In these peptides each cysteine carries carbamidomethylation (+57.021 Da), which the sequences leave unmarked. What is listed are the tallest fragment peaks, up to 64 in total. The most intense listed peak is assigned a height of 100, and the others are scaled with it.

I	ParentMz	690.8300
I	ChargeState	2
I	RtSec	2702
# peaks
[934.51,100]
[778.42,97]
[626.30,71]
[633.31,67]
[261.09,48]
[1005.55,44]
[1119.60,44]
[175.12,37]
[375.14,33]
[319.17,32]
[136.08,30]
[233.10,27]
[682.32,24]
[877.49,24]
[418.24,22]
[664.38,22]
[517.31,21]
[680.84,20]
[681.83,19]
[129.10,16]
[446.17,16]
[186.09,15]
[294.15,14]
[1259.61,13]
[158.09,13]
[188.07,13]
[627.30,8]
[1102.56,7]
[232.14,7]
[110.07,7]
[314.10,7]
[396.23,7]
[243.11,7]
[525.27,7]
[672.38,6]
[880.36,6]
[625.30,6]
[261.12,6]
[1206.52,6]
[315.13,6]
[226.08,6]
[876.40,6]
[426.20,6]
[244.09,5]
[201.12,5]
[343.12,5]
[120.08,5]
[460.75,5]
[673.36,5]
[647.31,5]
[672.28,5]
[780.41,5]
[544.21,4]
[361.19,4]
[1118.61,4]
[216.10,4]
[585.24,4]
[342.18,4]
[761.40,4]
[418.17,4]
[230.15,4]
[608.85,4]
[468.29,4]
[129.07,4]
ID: MENAGVNFVVSGR at M+1
Confidence: highly likely
Calculated monoisotopic mass: 1378.6663 Da
Matched intensity: 63%
Taxon: Homo sapiens
Precursor neutral mass: 1379.645 Da (M+1 peak)
Order not shown by the fragments: M1-E2
Assignments: y9 934.51 | y7 778.42 | b2 261.09 | y10 1005.55 | y11 1119.60 | y1 175.12 | b3 375.14 | y3 319.17 | a2 233.10 | y8 877.49 | y4 418.24 | y6 664.38 | y5 517.31 | prec-NH3++ 681.83 | b4 446.17 | int NA 186.09 | y1-NH3 158.09 | y11-NH3 1102.56 | y2 232.14 | int NAG 243.11 | int ENA 315.13 | int EN-H2O 226.08 | int EN 244.09 | imm. F 120.08 | int VNF 361.19 | int EN-CO 216.10 | b6-NH3 585.24 | int NAGV 342.18 | y7-NH3 761.40 | int AG 129.07

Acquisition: Sample origin: Homo sapiens. Protease used: trypsin. Acquired with HCD fragmentation.